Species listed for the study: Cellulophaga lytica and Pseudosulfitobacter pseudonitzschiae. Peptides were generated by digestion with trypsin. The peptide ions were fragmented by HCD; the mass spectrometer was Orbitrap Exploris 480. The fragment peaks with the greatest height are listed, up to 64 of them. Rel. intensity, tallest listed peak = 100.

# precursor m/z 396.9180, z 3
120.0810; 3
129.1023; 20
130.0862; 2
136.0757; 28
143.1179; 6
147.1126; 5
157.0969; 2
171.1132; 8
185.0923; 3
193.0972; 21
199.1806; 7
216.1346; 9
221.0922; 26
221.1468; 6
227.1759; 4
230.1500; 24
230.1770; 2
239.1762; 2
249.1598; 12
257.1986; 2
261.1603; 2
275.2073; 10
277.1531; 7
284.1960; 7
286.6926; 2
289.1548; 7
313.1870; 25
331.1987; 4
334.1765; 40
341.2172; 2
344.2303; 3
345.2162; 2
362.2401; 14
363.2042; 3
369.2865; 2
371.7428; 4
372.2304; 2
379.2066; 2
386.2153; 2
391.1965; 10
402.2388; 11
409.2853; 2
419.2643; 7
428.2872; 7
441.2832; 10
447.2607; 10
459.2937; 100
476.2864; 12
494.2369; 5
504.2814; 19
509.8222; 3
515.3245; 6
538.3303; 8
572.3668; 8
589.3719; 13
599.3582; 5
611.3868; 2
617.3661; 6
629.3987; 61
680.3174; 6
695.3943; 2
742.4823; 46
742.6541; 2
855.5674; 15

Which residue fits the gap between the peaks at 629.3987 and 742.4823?
The two peaks differ by 113.0836; this matches leucine or isoleucine (L/I), residue mass 113.0841.

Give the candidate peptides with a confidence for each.
IGYLLGLPSKK
Match probability: 99%

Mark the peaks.
147.1126 (y1), 275.2073 (y2), 362.2401 (y3), 459.2937 (y4), 230.1500 (y4 2+), 286.6926 (y5 2+), 629.3987 (y6), 742.4823 (y7), 371.7428 (y7 2+), 855.5674 (y8), 428.2872 (y8 2+), 509.8222 (y9 2+), 538.3303 (y10 2+), 171.1132 (b2), 334.1765 (b3), 447.2607 (b4), 617.3661 (b6), 129.1023 (y1-H2O), 130.0862 (y1-NH3), 257.1986 (y2-H2O), 344.2303 (y3-H2O), 345.2162 (y3-NH3), 441.2832 (y4-H2O), 221.1468 (y4-H2O 2+), 611.3868 (y6-H2O), 599.3582 (b6-H2O), 143.1179 (a2), 419.2643 (a4), 589.3719 (a6), 157.0969 (int PS-CO), 185.0923 (int PS), 193.0972 (int GY-CO), 199.1806 (int LL-CO), 216.1346 (int SK), 221.0922 (int GY), 227.1759 (int LL), 249.1598 (int YL-CO), 277.1531 (int YL), 284.1960 (int LLG), 313.1870 (int PSK), 136.0757 (Y immonium)